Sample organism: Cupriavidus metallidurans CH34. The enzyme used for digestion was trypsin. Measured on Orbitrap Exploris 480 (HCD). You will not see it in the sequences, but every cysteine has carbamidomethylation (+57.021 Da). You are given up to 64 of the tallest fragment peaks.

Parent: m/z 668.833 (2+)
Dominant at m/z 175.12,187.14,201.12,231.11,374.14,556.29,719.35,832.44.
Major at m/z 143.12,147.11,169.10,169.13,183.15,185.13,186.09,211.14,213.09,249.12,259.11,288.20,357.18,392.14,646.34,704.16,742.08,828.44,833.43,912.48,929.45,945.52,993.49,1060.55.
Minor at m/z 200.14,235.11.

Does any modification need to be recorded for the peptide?
No reportable modification.

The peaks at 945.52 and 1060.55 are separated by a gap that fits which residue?
The two peaks differ by 115.03; this matches aspartate (D), residue mass 115.03.

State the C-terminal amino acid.
Arginine (R).

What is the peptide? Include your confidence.
EFDLLYYFAR
Probability correct: 99%

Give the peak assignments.
y1: 175.12
y4: 556.29
y5: 719.35
y6: 832.44
y7: 945.52
y8: 1060.55
b3: 392.14
b2-H2O: 259.11
b3-H2O: 374.14
a2: 249.12

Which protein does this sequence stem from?
Phosphate regulon transcriptional regulatory protein PhoB (Rmet_1173, Q1LP67), residues 183 to 192.